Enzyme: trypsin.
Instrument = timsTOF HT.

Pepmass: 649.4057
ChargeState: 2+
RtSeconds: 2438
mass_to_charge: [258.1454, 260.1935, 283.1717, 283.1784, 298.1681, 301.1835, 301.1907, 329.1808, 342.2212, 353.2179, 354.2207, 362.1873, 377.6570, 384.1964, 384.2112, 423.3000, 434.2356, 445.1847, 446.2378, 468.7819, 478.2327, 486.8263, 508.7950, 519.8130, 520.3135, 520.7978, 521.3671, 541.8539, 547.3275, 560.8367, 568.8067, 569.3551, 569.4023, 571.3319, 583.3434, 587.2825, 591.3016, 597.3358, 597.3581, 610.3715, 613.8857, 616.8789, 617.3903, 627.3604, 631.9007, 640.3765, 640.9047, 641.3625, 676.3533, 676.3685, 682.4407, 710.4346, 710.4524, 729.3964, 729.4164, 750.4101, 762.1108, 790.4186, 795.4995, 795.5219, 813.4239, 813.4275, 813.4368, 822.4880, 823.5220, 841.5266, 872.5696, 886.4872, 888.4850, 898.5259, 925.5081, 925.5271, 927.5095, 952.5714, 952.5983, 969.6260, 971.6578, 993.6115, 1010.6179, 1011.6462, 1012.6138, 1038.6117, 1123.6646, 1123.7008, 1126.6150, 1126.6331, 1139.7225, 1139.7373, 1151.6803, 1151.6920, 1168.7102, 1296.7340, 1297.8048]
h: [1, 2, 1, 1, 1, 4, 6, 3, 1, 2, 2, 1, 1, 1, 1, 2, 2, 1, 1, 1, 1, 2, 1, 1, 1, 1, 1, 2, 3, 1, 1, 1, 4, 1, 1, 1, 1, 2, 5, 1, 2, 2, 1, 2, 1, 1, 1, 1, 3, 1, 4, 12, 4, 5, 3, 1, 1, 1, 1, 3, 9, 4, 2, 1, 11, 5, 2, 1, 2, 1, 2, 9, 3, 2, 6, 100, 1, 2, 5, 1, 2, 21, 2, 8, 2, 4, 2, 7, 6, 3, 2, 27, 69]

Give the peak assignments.
260.19 = y2; 569.40 = y5; 872.57 = y7; 969.63 = y8; 541.85 = y9++; 1139.74 = y10; 613.89 = y11++; 329.18 = b4; 729.40 = b7; 925.53 = b9; 1038.61 = b10; 519.81 = b10++; 1151.69 = b11; 952.60 = y8-NH3; 1010.62 = a10; 1123.70 = a11; 1297.80 = parent; 258.15 = internal SGI; 423.30 = internal PVLI; 710.43 = internal PFRPVL

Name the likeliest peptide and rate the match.
ASGIPFRPVLIK
Certainty: 99%

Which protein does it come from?
Amidophosphoribosyltransferase (purF, A0A3M7LF32), residues 342 to 353.

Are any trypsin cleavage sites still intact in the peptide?
No, none.